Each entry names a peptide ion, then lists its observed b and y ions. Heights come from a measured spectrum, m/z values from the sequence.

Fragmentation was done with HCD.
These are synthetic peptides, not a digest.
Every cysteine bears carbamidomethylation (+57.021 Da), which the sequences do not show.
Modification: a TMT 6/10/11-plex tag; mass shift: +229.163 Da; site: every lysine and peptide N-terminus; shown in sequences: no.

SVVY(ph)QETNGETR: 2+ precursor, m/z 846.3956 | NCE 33
175.119 = 53 "y1" / 276.167 = 100 "y2"
317.202 = 78 "b1" / 405.209 = 7 "y3"
416.271 = 74 "b2" / 462.231 = 36 "y4"
515.339 = 54 "b3" / 576.274 = 17 "y5"
677.321 = 37 "y6" / 758.369 = 28 "b4"
886.427 = 24 "b5" / 934.422 = 10 "y8"
1015.470 = 28 "b6" / 1116.518 = 9 "b7"
1177.452 = 22 "y9" / 1230.561 = 9 "b8"
1276.521 = 18 "y10" / 1375.589 = 14 "y11"
1416.625 = 16 "b10"

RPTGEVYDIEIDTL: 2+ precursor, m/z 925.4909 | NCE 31
132.102 = 1 "y1" / 233.150 = 12 "y2"
348.177 = 2 "y3" / 386.271 = 6 "b1"
461.261 = 1 "y4" / 516.787 = 4 "b7(2+)"
574.301 = 92 "b8(2+)" / 630.843 = 22 "b9(2+)"
695.364 = 100 "b10(2+)" / 751.906 = 23 "b11(2+)"
770.436 = 3 "b5" / 809.420 = 99 "b12(2+)"
859.944 = 14 "b13(2+)" / 1032.568 = 4 "b7"
1147.594 = 19 "b8" / 1260.679 = 6 "b9"
1389.721 = 18 "b10" / 1502.805 = 3 "b11"
1617.832 = 3 "b12"

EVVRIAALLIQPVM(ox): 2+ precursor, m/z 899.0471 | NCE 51
166.053 = 100 "y1" / 265.122 = 44 "y2"
359.213 = 83 "b1" / 362.174 = 13 "y3"
458.281 = 84 "b2" / 484.808 = 41 "b7(2+)"
541.350 = 34 "b8(2+)" / 557.350 = 56 "b3"
597.892 = 16 "b9(2+)" / 713.451 = 20 "b4"
826.535 = 2 "b5" / 897.572 = 9 "b6"
968.609 = 21 "b7" / 1081.693 = 17 "b8"
1194.777 = 7 "b9"

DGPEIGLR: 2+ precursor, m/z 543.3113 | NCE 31
175.119 = 29 "y1" / 345.197 = 73 "b1"
402.219 = 5 "b2" / 458.309 = 28 "y4"
628.314 = 36 "b4" / 684.404 = 5 "y6"
741.425 = 100 "y7" / 798.419 = 24 "b6"
911.504 = 19 "b7"

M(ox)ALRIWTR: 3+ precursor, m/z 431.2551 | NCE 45
175.119 = 100 "y1" / 276.167 = 24 "y2"
359.218 = 2 "b4(2+)" / 366.219 = 2 "y5(2+)"
377.206 = 10 "b1" / 422.761 = 6 "y6(2+)"
448.243 = 7 "b2" / 458.280 = 22 "y7(2+)"
462.246 = 50 "y3" / 561.327 = 1 "b3"
575.330 = 42 "y4"

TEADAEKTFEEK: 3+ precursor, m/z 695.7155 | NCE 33
331.218 = 10 "b1" / 376.276 = 30 "y1"
460.260 = 25 "b2" / 505.318 = 25 "y2"
531.298 = 5 "b3" / 602.335 = 25 "b7(2+)"
620.371 = 30 "y6(2+)" / 634.361 = 10 "y3"
646.325 = 80 "b4" / 652.859 = 15 "b8(2+)"
684.892 = 5 "y7(2+)" / 717.362 = 10 "b5"
720.411 = 100 "y8(2+)" / 726.393 = 10 "b9(2+)"
777.924 = 10 "y9(2+)" / 781.429 = 15 "y4"
790.914 = 25 "b10(2+)" / 813.443 = 20 "y10(2+)"
846.404 = 15 "b6" / 855.435 = 20 "b11(2+)"
877.964 = 15 "y11(2+)" / 882.477 = 15 "y5"

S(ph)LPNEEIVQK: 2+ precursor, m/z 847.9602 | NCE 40
376.276 = 100 "y1" / 397.169 = 50 "b1"
504.334 = 76 "y2" / 510.253 = 3 "b2"
603.403 = 59 "y3" / 716.487 = 23 "y4"
845.529 = 13 "y5" / 850.391 = 2 "b5"
974.572 = 10 "y6" / 979.434 = 5 "b6"
1088.615 = 5 "y7" / 1185.668 = 35 "y8"
1298.752 = 5 "y9"

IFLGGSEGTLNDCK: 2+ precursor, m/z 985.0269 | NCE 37
343.254 = 100 "b1" / 376.276 = 25 "y1"
490.323 = 81 "b2" / 536.306 = 89 "y2"
603.407 = 28 "b3" / 651.333 = 16 "y3"
660.428 = 14 "b4" / 717.450 = 9 "b5"
765.376 = 19 "y4" / 804.482 = 7 "b6"
878.460 = 9 "y5" / 933.524 = 8 "b7"
979.508 = 4 "y6" / 990.546 = 4 "b8"
1036.529 = 11 "y7" / 1091.593 = 6 "b9"
1165.572 = 3 "y8" / 1204.677 = 2 "b10"
1252.604 = 3 "y9" / 1309.625 = 4 "y10"
1318.720 = 2 "b11" / 1366.647 = 12 "y11"
1433.747 = 6 "b12" / 1479.731 = 4 "y12"
1626.799 = 6 "y13"

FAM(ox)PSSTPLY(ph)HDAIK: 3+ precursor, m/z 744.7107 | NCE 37
376.276 = 92 "y1" / 377.239 = 18 "b1"
406.745 = 42 "y5(2+)" / 448.276 = 35 "b2"
489.360 = 48 "y2" / 528.260 = 43 "y6(2+)"
560.397 = 100 "y3" / 584.802 = 7 "y7(2+)"
595.311 = 51 "b3" / 633.328 = 90 "y8(2+)"
675.424 = 94 "y4" / 683.852 = 9 "y9(2+)"
727.368 = 5 "y10(2+)" / 779.396 = 11 "b5"
812.483 = 57 "y5" / 819.411 = 9 "y12(2+)"
836.868 = 8 "b12(2+)" / 866.428 = 12 "b6"
872.386 = 3 "b13(2+)" / 967.476 = 28 "b7"
1055.512 = 11 "y6" / 1168.596 = 7 "y7"
1177.612 = 6 "b9" / 1265.649 = 12 "y8"
1420.642 = 2 "b10"

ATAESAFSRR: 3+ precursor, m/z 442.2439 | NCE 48
166.114 = 2 "y2(2+)" / 175.119 = 100 "y1"
209.630 = 2 "y3(2+)" / 283.164 = 4 "y4(2+)"
301.207 = 55 "b1" / 318.682 = 4 "y5(2+)"
331.220 = 2 "y2" / 362.198 = 12 "y6(2+)"
402.255 = 86 "b2" / 418.252 = 4 "y3"
426.720 = 2 "y7(2+)" / 462.238 = 5 "y8(2+)"
473.292 = 55 "b3" / 512.762 = 3 "y9(2+)"
565.320 = 3 "y4" / 602.335 = 34 "b4"
636.358 = 1 "y5" / 689.367 = 12 "b5"
723.390 = 2 "y6" / 760.404 = 2 "b6"
907.472 = 1 "b7"